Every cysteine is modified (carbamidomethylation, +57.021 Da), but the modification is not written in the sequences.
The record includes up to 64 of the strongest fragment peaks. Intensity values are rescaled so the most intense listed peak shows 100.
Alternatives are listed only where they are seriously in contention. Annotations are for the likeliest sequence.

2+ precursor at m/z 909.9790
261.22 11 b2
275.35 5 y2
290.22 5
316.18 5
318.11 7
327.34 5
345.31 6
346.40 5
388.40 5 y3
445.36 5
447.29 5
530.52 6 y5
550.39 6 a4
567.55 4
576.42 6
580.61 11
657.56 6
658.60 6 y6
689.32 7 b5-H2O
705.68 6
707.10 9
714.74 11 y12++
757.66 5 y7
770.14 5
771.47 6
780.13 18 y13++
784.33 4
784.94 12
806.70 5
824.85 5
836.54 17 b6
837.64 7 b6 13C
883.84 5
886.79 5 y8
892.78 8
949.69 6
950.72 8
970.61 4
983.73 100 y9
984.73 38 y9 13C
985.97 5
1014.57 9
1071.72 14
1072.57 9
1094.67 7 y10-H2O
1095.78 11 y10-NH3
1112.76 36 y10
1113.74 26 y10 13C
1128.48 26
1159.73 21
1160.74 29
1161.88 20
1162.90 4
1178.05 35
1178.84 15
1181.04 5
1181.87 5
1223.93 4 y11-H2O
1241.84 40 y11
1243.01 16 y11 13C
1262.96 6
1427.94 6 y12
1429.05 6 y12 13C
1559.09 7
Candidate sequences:
* LFMWEEPEVQAALKK (secure)
Calculated monoisotopic mass: 1817.9386 Da
Mass error: +2.7 ppm
Intensity explained: 53%
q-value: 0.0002
Protein match: C->U-editing enzyme APOBEC-2 (Apobec2, Q9WV35)
Protein's organism: Mus musculus
Residues the ladder does not order: L1-F2

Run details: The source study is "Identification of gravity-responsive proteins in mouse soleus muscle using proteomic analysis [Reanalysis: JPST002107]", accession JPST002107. Taxon: Mus musculus. Proteins were cut into peptides with trypsin. MS/MS on LTQ Orbitrap Elite, fragmentation by CID. Fragment masses are of low resolution, good to about 0.5 m/z.